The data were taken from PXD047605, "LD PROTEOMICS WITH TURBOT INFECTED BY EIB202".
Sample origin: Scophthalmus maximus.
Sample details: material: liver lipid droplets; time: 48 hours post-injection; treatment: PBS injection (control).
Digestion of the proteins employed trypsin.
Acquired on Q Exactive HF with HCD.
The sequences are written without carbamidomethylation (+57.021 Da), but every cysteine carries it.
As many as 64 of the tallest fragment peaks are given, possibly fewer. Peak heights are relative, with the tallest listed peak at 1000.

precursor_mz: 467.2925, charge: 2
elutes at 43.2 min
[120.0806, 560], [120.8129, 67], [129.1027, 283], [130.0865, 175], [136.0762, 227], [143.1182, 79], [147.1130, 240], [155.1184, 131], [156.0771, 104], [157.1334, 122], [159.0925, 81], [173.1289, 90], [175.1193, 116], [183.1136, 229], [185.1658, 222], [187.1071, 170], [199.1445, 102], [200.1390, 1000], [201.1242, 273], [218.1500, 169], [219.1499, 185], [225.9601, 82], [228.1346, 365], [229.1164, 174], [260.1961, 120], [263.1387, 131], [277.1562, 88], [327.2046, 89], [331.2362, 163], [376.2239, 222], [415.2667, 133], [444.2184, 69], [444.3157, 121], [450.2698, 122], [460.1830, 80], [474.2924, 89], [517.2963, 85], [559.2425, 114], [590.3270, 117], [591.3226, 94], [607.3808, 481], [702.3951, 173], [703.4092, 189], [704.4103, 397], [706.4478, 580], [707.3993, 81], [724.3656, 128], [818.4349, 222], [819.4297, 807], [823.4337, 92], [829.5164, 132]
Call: NLVYLIAK
Posterior probability: 0.99
Modifications: none | Molecular formula: C45H76N10O11 | Precursor error: +1.0 ppm | Share of listed intensity explained: 42% | Bond coverage: 6 of 7 | Measured neutral mass: 932.570 Da | Order not shown by the fragments: N1-L2
Explained peaks:
[120.0806, 560] ?, [120.8129, 67] ?, [129.1027, 283] y1-H2O, [130.0865, 175] y1-NH3, [136.0762, 227] imm. Y, [143.1182, 79] ?, [147.1130, 240] y1, [155.1184, 131] ?, [156.0771, 104] ?, [157.1334, 122] ?, [159.0925, 81] ?, [173.1289, 90] ?, [175.1193, 116] ?, [183.1136, 229] ?, [185.1658, 222] ?, [187.1071, 170] ?, [199.1445, 102] ?, [200.1390, 1000] a2, [201.1242, 273] y2-NH3, [218.1500, 169] y2, [219.1499, 185] ?, [225.9601, 82] ?, [228.1346, 365] b2, [229.1164, 174] ?, [260.1961, 120] ?, [263.1387, 131] ?, [277.1562, 88] ?, [327.2046, 89] b3, [331.2362, 163] y3, [376.2239, 222] int(LVY), [415.2667, 133] ?, [444.2184, 69] ?, [444.3157, 121] y4, [450.2698, 122] ?, [460.1830, 80] ?, [474.2924, 89] ?, [517.2963, 85] ?, [559.2425, 114] ?, [590.3270, 117] ?, [591.3226, 94] ?, [607.3808, 481] y5, [702.3951, 173] ?, [703.4092, 189] ?, [704.4103, 397] ?, [706.4478, 580] y6, [707.3993, 81] ?, [724.3656, 128] ?, [818.4349, 222] ?, [819.4297, 807] ?, [823.4337, 92] ?, [829.5164, 132] ?